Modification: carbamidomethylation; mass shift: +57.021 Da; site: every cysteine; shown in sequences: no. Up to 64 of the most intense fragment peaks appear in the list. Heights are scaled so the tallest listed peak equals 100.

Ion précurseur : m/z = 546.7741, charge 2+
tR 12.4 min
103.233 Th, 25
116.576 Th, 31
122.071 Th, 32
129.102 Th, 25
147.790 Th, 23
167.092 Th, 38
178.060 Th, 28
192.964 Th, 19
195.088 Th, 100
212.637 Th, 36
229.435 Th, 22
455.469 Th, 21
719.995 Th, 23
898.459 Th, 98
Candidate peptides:
1. GHPTVHSETK (prob. 0.60)
Observed mass: 1091.534 Da
Fragment annotation:
898.459  y8
195.088  b2
129.102  y1-H2O
167.092  a2

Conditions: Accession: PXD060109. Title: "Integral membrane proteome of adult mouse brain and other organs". The analysed material came from Mus musculus. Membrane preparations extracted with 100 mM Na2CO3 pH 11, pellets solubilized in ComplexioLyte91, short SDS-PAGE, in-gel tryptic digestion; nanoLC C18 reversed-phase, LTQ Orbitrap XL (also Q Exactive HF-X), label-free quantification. Sample details: genotype: wild type; material: forebrain; extract: integral membrane fraction (carbonate-extracted); time: adult. Proteins were digested with trypsin.